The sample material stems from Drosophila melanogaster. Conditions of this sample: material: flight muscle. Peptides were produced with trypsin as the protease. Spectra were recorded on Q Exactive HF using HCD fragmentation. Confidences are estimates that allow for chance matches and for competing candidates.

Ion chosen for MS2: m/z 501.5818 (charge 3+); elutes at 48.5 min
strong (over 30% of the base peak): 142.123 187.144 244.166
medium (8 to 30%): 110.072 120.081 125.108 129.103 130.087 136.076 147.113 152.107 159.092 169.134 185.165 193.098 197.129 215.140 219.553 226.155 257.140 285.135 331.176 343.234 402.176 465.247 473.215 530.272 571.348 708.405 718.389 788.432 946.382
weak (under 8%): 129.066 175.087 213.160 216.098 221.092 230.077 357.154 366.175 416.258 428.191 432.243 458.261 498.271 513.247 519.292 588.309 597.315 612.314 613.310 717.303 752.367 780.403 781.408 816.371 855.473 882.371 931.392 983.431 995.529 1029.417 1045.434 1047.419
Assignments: 147.113 is y1 | 244.166 is y2 | 343.234 is y3 | 458.261 is y4 | 571.348 is y5 | 708.405 is y6 | 855.473 is y7 | 530.272 is y9^2+ | 215.140 is b2 | 129.103 is y1-18 | 130.087 is y1-17 | 226.155 is y2-18 | 995.529 is y9-64 | 498.271 is y9-64^2+ | 197.129 is b2-18 | 187.144 is a2 | 366.175 is HLD internal | 465.247 is HLDV internal | 513.247 is FHLD internal | 110.072 is imm. H | 120.081 is imm. F
Top candidate: LTNDGM(ox)FHLDVPK
Match probability: 0.99
Modifications: oxidation on M6
Formula: C66H103N17O21S
Error: +0.0 ppm
Share of listed intensity explained: 49%
Precursor neutral mass: 1501.724 Da
Residues the ladder does not order: L1-T2, N3-D4, G5-M6